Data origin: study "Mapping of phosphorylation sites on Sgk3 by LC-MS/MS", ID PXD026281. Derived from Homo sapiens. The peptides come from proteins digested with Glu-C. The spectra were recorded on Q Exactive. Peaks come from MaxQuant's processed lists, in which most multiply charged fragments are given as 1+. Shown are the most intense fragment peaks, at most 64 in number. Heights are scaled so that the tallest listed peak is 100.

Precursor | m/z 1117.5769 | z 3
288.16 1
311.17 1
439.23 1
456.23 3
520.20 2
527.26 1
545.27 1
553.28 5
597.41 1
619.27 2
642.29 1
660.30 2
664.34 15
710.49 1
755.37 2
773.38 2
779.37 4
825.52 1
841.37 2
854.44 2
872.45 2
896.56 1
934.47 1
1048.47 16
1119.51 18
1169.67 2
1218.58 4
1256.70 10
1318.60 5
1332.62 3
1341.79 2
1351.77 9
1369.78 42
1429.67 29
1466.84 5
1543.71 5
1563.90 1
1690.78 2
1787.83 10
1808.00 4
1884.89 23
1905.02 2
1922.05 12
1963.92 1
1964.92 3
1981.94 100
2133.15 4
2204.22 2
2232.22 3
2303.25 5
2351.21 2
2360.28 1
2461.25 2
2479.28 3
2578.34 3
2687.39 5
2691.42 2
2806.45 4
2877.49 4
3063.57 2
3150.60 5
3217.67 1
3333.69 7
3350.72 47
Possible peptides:
1. SLSWADLVQKKIPPPFNPNVAGPDDIRNFD | 0.99
Mods: none; Calculated monoisotopic mass: 3349.7095 Da; Mass error: -0.2 ppm; Cleavages seen: 23 of 29; Source protein: Serine/threonine-protein kinase Sgk3 (SGK3, Q96BR1); Location: 421-450; Species: Homo sapiens; Residues whose order the peaks leave open: S1-L2, P23-D24, I26-F29
What each peak is: 288.16 b3, 311.17 int. PNV, 439.23 int. PPPF, 456.23 b4-18, 527.26 b5-18, 545.27 b5, 553.28 int. PPPFN, 642.29 b6-18, 660.30 b6, 664.34 y5, 755.37 b7-18, 773.38 b7, 779.37 y6, 854.44 b8-18, 872.45 b8, 1048.47 y9, 1119.51 y10, 1218.58 y11, 1256.70 b11, 1332.62 y12, 1341.79 a12, 1351.77 b12-18, 1369.78 b12, 1429.67 y13, 1466.84 b13, 1543.71 y14, 1563.90 b14, 1690.78 y15, 1787.83 y16, 1808.00 b16, 1884.89 y17, 1905.02 b17-17, 1922.05 b17, 1963.92 y18-18, 1964.92 y18-17, 1981.94 y18, 2133.15 b19, 2204.22 a20, 2232.22 b20, 2303.25 b21, 2351.21 y21, 2360.28 b22, 2461.25 y22-18, 2479.28 y22, 2578.34 y23, 2687.39 b25, 2691.42 y24, 2806.45 y25, 2877.49 y26, 3063.57 y27, 3150.60 y28, 3217.67 b29, 3350.72 p